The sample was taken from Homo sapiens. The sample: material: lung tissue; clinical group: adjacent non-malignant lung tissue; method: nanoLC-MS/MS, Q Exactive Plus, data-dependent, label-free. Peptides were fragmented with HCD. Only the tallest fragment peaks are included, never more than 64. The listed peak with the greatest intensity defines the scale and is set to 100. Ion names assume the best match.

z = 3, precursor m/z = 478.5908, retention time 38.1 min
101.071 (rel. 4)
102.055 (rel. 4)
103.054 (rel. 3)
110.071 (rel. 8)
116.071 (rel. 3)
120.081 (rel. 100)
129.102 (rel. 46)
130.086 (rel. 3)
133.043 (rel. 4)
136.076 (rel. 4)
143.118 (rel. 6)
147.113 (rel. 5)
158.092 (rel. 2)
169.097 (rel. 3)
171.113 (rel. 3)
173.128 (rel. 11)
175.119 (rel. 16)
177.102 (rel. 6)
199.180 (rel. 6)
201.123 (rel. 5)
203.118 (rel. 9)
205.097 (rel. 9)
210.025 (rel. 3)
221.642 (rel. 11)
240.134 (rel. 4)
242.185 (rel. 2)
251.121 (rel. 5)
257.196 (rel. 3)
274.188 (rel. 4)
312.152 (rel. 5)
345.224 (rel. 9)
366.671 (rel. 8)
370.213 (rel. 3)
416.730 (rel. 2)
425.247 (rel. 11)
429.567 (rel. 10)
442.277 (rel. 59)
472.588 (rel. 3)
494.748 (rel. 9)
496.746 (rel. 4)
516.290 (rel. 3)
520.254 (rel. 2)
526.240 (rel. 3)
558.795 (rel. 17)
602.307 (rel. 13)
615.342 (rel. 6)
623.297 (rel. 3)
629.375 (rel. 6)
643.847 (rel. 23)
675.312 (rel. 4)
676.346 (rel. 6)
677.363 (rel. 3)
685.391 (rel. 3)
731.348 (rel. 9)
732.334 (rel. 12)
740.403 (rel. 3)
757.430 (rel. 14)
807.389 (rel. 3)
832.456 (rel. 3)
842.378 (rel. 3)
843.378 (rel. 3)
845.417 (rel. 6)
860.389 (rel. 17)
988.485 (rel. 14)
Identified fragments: 120.081 Imm-F | 442.277 y4+ | 643.847 y11++ | 558.795 y9++ | 860.389 y7+ | 175.119 y1+ | 988.485 y8+ | 602.307 y5+ | 425.247 y4-NH3+ | 221.642 y4++ | 429.567 y11+++ | 205.097 b2+ | 345.224 y3+ | 731.348 y6+ | 494.748 y8++ | 177.102 a2+ | 615.342 y10++ | 143.118 int. GL-CO | 102.055 Imm-E | 274.188 y2+ | 496.746 b8++ | 133.043 Imm-C(cam) | 257.196 int. KK | 843.378 y7-H2O+ iso1 | 842.378 y7-H2O+ | 169.097 int. PA | 832.456 b7+ | 171.113 int. GL | 472.588 prec-H2O+++ | 158.092 y1-NH3+ | 416.730 b7++ | 242.185 int. LK
Best match: FGLKKEEC(+57.02)PAVR
Confidence: 99%
Not ruled out: none
PTMs: carbamidomethylation on C8; Monoisotopic mass: 1432.7497 Da; Precursor error: +0.6 ppm; Intensity explained: 65%; Bond coverage: 11 of 11; Order not shown by the fragments: none